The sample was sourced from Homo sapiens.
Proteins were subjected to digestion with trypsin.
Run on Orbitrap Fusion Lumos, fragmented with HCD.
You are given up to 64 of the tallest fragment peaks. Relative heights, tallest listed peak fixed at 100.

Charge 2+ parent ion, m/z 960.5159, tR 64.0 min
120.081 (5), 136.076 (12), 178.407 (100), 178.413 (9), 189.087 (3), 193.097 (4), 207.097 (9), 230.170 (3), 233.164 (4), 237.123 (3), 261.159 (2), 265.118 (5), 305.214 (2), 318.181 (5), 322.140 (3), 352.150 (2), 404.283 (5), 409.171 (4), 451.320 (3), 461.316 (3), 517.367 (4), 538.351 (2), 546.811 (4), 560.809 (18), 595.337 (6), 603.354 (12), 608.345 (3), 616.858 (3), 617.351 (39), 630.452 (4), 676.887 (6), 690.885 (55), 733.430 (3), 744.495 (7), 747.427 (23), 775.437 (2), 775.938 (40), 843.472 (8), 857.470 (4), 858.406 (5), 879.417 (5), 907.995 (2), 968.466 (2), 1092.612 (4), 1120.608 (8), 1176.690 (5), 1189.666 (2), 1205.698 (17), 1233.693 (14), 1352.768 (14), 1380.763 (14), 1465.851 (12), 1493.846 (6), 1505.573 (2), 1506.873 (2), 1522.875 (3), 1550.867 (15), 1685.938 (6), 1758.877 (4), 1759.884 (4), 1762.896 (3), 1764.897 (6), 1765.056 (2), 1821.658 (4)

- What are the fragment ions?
  y2	207.10
b1	461.32
b7	1120.61
b7(2+)	560.81
b8	1233.69
b8(2+)	617.35
b9	1380.76
b9(2+)	690.89
b10	1493.85
b10(2+)	747.43
b11	1550.87
b11(2+)	775.94
b12(2+)	857.47
b13(2+)	908.00
y2-18	189.09
y3-18	352.15
y4-18	409.17
b8-18(2+)	608.35
a7	1092.61
a8	1205.70
a9	1352.77
a10	1465.85
a11	1522.88
int(IF-28)	233.16
int(YT-28)	237.12
int(IF)	261.16
int(YT)	265.12
int(FLG)	318.18
int(GYT)	322.14
Imm-F	120.08
Imm-Y	136.08
tag ion	305.21

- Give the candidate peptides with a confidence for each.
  {"(+304.21)-RPLTSC(+57.02)TIFLGYTS": "high"}

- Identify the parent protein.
  Deoxyhypusine synthase (DHPS, P49366), residues 92 to 105.

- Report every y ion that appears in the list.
  y2.

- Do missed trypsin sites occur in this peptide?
  Zero missed sites.